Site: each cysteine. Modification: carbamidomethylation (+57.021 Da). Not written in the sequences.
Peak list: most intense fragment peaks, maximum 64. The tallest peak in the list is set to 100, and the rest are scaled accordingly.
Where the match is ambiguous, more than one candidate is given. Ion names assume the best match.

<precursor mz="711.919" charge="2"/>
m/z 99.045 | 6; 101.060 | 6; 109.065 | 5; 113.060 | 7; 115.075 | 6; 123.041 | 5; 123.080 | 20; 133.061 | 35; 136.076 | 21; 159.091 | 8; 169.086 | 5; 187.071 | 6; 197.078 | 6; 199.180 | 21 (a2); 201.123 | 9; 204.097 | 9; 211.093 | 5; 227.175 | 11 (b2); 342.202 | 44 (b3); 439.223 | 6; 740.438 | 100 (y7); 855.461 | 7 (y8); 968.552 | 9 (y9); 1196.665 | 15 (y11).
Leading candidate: LLDILDPGQALVR [probable]
Modified residues: none | Elemental formula: C64H111N17O19 | Theoretical neutral mass: 1421.8242 Da | Share of listed intensity explained: 56% | Bonds covered: 5 of 12 | Taxon: Chlamydomonas reinhardtii | Precursor neutral mass: 1421.823 Da | Order not shown by the fragments: P7-R13

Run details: The sample was taken from Chlamydomonas reinhardtii. Sample conditions: material: soluble secretome of mating gametes; extract: SDS-PAGE gel slice, tryptic digest. Digestion enzyme: trypsin. Tandem mass spectra were obtained on Orbitrap Fusion.